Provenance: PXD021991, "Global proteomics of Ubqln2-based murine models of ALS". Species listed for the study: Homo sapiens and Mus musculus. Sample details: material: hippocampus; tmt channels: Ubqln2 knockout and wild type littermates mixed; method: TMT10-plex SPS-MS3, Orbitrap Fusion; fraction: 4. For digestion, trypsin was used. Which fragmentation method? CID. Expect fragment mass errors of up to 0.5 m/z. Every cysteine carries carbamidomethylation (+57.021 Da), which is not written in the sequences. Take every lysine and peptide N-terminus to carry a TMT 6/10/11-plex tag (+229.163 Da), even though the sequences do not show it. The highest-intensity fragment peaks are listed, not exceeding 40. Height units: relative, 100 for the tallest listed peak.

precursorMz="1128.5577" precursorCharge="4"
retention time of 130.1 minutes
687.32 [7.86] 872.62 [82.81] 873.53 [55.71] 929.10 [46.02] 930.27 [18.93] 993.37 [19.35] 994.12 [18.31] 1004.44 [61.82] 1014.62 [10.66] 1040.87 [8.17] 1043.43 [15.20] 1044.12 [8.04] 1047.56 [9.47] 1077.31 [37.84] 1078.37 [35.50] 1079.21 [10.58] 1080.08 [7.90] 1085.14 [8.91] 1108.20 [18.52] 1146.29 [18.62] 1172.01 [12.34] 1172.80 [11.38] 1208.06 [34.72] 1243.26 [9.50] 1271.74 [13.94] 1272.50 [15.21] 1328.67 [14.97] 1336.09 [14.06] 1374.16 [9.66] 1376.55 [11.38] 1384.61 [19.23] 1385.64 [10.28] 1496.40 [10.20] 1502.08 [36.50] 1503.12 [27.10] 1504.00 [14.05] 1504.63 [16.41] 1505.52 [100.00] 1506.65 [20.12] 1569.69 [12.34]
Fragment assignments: [(872.62, "y(14)++"), (929.10, "y(15)++ +L"), (1172.01, "y(19)++"), (1208.06, "y(20)++ +A"), (1243.26, "y(21)++ +A"), (1271.74, "y(22)++ +G"), (1336.09, "y(23)++ +Q"), (1505.52, "y(26)++ +PLE"), (1569.69, "y(27)++ +Q"), (687.32, "b(4)"), (1077.31, "b(7) +TCE"), (1085.14, "b(18)++"), (1384.61, "b(23)++"), (1496.40, "y(26)-H2O++")]
Call: EAQETCEPEAQPLEQGAAEEVELPGTEERPVLSSQSK
Match confidence: fairly confident, 90%
Modified residues: only the fixed ones; Calculated monoisotopic mass: 4510.2063 Da; Mass error: -1.0 ppm; Share of listed intensity explained: 45%; Backbone bonds with an ion: 11 of 36; From protein: Rho GTPase-activating protein 32 (Arhgap32, Q811P8); Position in protein: 967-1003; Organism: Mus musculus; Neutral mass: 4510.202 Da